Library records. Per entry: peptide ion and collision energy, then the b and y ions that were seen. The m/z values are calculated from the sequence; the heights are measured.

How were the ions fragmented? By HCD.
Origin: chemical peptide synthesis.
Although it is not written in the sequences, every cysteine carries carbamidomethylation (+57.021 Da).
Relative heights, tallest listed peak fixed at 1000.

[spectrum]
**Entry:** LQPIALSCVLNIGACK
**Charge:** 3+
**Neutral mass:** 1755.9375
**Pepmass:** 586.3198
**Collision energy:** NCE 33
         Product m/z    RelativeIntensity           assignment
==============================================================
             147.113                  517                   y1
             242.150                  663                   b2
             307.143                  488                   y2
             339.203                   55                   b3
             378.181                  229                   y3
             435.202                 1000                   y4
             523.324                  308                   b5
             548.286                  454                   y5
             636.408                  157                   b6
             662.329                  739                   y6
             775.413                  774                   y7
             874.482                  255                   y8
            1034.512                  161                   y9
            1121.544                  145                  y10
            1234.628                   96                  y11
            1305.665                  188                  y12

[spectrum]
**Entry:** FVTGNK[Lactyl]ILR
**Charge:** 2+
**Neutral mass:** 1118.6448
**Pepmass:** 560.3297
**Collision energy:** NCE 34
         Product m/z    RelativeIntensity           assignment
==============================================================
             175.119                  103                   y1
             247.144                  115                   b2
             288.203                   64                   y2
             301.205                    2                 y4^2
             348.192                   14                   b3
             358.227                    8                 y5^2
             386.737                    8                 y6^2
             401.287                   56                   y3
             405.213                    2                   b4
             437.261                   40                 y7^2
             519.256                    3                   b5
             601.403                   52                   y4
             715.446                   71                   y5
             719.372                    4                   b6
             772.468                  256                   y6
             873.515                 1000                   y7
             972.584                   64                   y8

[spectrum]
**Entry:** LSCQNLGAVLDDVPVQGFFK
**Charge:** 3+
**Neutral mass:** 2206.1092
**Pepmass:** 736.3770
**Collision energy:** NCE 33
         Product m/z    RelativeIntensity           assignment
==============================================================
             147.113                   59                   y1
             201.123                   49                   b2
             294.181                   86                   y2
             361.154                   11                   b3
             411.729                  155                 y7^2
             441.250                   39                   y3
             489.213                   31                   b4
             498.271                  152                   y4
             603.255                  129                   b5
             626.330                  170                   y5
             682.366                   15                y12^2
             716.340                   61                   b6
             725.398                   88                   y6
             773.361                   66                   b7
             822.451                 1000                   y7
             844.398                  198                   b8
             921.519                  107                   y8
             943.467                  103                   b9
            1036.546                   83                   y9
            1056.551                   17                  b10
            1151.573                  212                  y10
            1264.657                   68                  y11
            1286.604                   24                  b12

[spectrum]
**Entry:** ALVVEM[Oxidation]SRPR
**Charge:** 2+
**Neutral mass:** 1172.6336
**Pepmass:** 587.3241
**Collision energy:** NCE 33
         Product m/z    RelativeIntensity           assignment
==============================================================
             175.119                  175                   y1
             185.128                 1000                   b2
             272.172                  490                   y2
             284.197                  743                   b3
             331.674                  155                 y5^2
             383.265                  131                   b4
             396.195                   41                 y6^2
             428.273                   47                   y3
             445.729                  127                 y7^2
             495.263                  183                 y8^2
             512.308                  262                   b5
             515.305                  128                   y4
             551.805                   73                 y9^2
             662.340                   68                   y5
             791.383                  174                   y6
             890.451                  210                   y7
             902.476                  147                   b8
             989.520                   93                   y8
             999.529                   28                   b9

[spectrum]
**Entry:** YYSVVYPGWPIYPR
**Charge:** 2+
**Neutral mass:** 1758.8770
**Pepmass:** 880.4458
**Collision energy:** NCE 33
         Product m/z    RelativeIntensity           assignment
==============================================================
             175.119                   78                   y1
             272.172                   77                   y2
             327.134                  180                   b2
             414.166                  105                   b3
             435.235                   55                   y3
             493.266                   24                 y8^2
             513.234                   44                   b4
             612.303                   23                   b5
             645.372                  173                   y5
             831.451                   27                   y6
             888.473                   72                   y7
             985.525                 1000                   y8
            1148.589                  523                   y9
            1247.657                  300                  y10
            1346.726                   46                  y11
            1433.758                  149                  y12

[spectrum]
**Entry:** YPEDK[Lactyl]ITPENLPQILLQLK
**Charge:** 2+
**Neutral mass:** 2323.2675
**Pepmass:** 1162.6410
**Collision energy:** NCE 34
         Product m/z    RelativeIntensity           assignment
==============================================================
             147.113                  341                   y1
             260.197                  219                   y2
             261.123                  440                   b2
             390.166                  248                   b3
             501.340                  489                   y4
             505.193                  534                   b4
             614.424                  428                   y5
             705.309                  631                   b5
             818.393                  259                   b6
             919.441                  234                   b7
             952.619                 1000                   y8
            1372.663                  382                  b11
            1405.841                  422                  y12

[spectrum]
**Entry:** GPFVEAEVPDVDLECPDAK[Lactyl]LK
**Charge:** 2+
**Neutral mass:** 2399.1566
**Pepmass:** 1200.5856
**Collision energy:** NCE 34
         Product m/z    RelativeIntensity           assignment
==============================================================
             147.113                  324                   y1
             155.081                  460                   b2
             302.150                  812                   b3
             401.218                  363                   b4
             460.313                  291                   y3
             530.261                  330                   b5
             531.350                  450                   y4
             601.298                  212                   b6
             730.341                  339                   b7
             743.430                 1000                   y6